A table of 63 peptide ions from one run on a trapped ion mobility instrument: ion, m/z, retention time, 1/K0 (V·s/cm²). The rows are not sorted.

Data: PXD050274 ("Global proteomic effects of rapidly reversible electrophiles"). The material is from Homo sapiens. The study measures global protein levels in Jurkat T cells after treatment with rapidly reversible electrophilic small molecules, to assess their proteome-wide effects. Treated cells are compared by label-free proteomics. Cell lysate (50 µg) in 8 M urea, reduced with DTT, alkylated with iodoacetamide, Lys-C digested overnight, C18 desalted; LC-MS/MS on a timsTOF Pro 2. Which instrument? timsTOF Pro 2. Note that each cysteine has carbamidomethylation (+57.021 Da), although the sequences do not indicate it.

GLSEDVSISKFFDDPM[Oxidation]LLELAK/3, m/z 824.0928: 47.9 min, 1/K0 0.969
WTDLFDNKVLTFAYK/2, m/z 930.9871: 42.8 min, 1/K0 1.166
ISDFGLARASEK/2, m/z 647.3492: 24.9 min, 1/K0 0.988
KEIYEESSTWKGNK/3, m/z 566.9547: 19.4 min, 1/K0 0.864
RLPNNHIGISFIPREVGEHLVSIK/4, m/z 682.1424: 34.8 min, 1/K0 0.944
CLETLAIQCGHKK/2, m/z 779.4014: 21.7 min, 1/K0 1.100
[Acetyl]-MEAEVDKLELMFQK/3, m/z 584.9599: 49.4 min, 1/K0 0.839
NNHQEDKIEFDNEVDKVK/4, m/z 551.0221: 22.7 min, 1/K0 0.856
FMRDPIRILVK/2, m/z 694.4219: 30.7 min, 1/K0 1.021
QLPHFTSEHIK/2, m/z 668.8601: 22.5 min, 1/K0 0.984
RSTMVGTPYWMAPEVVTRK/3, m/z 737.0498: 32.5 min, 1/K0 0.999
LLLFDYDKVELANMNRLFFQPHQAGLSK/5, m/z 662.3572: 45.5 min, 1/K0 0.932
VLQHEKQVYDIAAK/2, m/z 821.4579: 20.9 min, 1/K0 1.099
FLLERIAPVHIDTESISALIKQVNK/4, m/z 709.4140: 44.9 min, 1/K0 0.978
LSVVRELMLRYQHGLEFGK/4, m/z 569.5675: 38.7 min, 1/K0 0.841
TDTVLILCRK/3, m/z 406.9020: 26.8 min, 1/K0 0.746
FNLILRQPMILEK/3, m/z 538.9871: 38.3 min, 1/K0 0.773
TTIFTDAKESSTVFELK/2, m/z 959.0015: 35.6 min, 1/K0 1.231
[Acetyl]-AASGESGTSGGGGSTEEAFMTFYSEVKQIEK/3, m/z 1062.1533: 48.7 min, 1/K0 1.252
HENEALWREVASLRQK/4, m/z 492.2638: 29.3 min, 1/K0 0.763
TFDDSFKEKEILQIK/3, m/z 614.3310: 31.5 min, 1/K0 0.896
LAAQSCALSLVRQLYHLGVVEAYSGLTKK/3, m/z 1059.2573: 48.9 min, 1/K0 1.245
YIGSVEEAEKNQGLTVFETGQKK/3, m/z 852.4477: 29.9 min, 1/K0 1.107
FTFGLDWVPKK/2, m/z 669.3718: 39.1 min, 1/K0 1.010
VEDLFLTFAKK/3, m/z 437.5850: 36.6 min, 1/K0 0.761
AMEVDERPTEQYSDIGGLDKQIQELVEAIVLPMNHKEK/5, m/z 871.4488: 52.8 min, 1/K0 1.081
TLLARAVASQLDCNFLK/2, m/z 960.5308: 39.2 min, 1/K0 1.201
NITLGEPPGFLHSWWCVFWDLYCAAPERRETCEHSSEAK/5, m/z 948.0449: 52.0 min, 1/K0 1.054
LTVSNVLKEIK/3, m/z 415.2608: 33.2 min, 1/K0 0.755
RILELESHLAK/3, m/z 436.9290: 24.2 min, 1/K0 0.766
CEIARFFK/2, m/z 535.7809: 28.7 min, 1/K0 0.878
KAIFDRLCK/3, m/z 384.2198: 21.7 min, 1/K0 0.721
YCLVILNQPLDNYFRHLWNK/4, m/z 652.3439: 47.5 min, 1/K0 0.897
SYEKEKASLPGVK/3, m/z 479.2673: 19.1 min, 1/K0 0.781
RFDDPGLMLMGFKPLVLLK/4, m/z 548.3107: 48.1 min, 1/K0 0.837
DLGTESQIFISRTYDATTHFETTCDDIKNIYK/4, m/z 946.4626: 42.9 min, 1/K0 1.099
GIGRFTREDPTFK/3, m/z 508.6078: 23.3 min, 1/K0 0.779
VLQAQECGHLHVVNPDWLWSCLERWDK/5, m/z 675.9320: 44.4 min, 1/K0 0.948
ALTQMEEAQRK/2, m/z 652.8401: 17.6 min, 1/K0 0.946
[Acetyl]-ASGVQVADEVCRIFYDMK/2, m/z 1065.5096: 51.8 min, 1/K0 1.272
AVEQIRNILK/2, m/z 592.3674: 27.0 min, 1/K0 0.933
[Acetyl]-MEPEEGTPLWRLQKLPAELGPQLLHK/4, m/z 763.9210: 44.7 min, 1/K0 0.971
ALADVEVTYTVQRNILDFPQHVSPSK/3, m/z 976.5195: 39.9 min, 1/K0 1.009
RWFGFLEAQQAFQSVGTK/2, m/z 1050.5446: 41.4 min, 1/K0 1.217
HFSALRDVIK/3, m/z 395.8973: 24.9 min, 1/K0 0.721
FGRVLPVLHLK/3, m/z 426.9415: 30.5 min, 1/K0 0.770
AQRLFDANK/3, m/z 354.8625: 18.8 min, 1/K0 0.707
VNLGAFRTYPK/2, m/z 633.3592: 27.6 min, 1/K0 0.978
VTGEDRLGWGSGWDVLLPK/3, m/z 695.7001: 43.3 min, 1/K0 0.939
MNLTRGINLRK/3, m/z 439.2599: 23.1 min, 1/K0 0.728
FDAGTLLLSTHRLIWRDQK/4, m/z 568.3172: 39.1 min, 1/K0 0.850
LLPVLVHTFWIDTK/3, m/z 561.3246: 44.9 min, 1/K0 0.827
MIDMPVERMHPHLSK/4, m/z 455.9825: 26.3 min, 1/K0 0.812
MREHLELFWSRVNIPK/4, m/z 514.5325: 34.1 min, 1/K0 0.865
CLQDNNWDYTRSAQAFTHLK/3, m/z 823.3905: 32.7 min, 1/K0 1.048
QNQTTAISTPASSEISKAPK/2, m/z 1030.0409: 23.4 min, 1/K0 1.185
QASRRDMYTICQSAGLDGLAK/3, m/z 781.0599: 28.5 min, 1/K0 0.952
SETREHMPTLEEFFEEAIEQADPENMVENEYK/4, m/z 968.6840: 53.0 min, 1/K0 0.952
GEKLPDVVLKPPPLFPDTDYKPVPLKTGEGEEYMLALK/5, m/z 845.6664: 41.7 min, 1/K0 1.145
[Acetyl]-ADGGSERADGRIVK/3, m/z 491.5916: 17.3 min, 1/K0 0.797
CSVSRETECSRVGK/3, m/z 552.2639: 13.3 min, 1/K0 0.797
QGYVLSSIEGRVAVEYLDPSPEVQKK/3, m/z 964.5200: 37.7 min, 1/K0 1.169
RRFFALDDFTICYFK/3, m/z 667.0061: 41.5 min, 1/K0 0.869